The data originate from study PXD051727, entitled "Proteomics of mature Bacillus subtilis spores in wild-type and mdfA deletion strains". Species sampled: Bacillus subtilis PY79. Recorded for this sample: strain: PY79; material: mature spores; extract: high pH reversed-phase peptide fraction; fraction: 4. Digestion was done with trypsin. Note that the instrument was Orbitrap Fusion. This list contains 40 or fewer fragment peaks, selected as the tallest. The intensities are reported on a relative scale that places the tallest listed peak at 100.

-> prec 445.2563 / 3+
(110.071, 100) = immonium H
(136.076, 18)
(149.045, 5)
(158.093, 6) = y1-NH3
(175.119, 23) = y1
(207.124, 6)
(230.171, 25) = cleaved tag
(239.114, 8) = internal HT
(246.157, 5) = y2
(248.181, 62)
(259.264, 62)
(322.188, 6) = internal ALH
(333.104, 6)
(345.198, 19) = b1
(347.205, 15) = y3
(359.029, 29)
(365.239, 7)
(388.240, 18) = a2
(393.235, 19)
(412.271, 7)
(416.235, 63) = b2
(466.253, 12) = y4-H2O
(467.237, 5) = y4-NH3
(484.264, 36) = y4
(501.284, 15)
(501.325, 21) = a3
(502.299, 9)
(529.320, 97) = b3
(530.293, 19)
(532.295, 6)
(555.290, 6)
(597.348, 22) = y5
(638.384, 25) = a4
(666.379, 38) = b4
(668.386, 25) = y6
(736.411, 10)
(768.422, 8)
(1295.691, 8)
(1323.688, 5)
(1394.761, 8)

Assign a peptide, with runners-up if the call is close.
(tmt)-DALHALHTAR
Reliability: 99%

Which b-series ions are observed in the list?
b1, b2, b3 and b4.

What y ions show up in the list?
y1, y2, y3, y4, y5 and y6.

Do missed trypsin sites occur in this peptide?
Missed sites: 0.

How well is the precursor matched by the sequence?
The deviation from the calculated m/z of 445.2561 is +0.4 ppm.